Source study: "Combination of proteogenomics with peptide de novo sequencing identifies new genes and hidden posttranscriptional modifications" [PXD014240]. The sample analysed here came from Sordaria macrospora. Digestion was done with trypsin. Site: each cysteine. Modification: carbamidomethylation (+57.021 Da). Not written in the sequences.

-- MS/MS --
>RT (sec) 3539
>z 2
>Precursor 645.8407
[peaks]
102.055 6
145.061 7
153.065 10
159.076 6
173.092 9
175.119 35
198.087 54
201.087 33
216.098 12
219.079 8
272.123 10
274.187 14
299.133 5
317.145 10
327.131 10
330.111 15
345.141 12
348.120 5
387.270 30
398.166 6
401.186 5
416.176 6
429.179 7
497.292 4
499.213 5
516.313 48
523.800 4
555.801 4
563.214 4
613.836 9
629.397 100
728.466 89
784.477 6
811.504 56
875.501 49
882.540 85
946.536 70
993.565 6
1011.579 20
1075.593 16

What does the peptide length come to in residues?
12 amino acid residues.

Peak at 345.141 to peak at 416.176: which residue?
A residue mass of 71.037, that of alanine (A), matches the observed gap of 71.035.

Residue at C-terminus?
Arginine, symbol R.

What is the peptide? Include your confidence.
GSAEAM(+15.99)VLELVR
ID confidence: near certain, 99%

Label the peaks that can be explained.
y1: 175.119
y2: 274.187
y3: 387.270
y4: 516.313
y5: 629.397
y6: 728.466
y7: 875.501
y8: 946.536
b2: 145.061
b3: 216.098
b4: 345.141
b5: 416.176
b6: 563.214
y7-CH4SO: 811.504
y8-CH4SO: 882.540
y9-CH4SO: 1011.579
b3-H2O: 198.087
b4-H2O: 327.131
b5-H2O: 398.166
b6-CH4SO: 499.213
a4: 317.145
prec-CH4SO++: 613.836
int(SA): 159.076
int(AE-CO): 173.092
int(AE): 201.087
int(AM(+15.99)): 219.079
int(AEA): 272.123
int(EAM(+15.99)-H2O): 330.111
int(EAM(+15.99)): 348.120
imm. E: 102.055

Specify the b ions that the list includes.
b2, b3, b4, b5 and b6.

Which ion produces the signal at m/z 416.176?
The peak at m/z 416.176 is b5: the first 5 residues (GSAEA), charge 1+.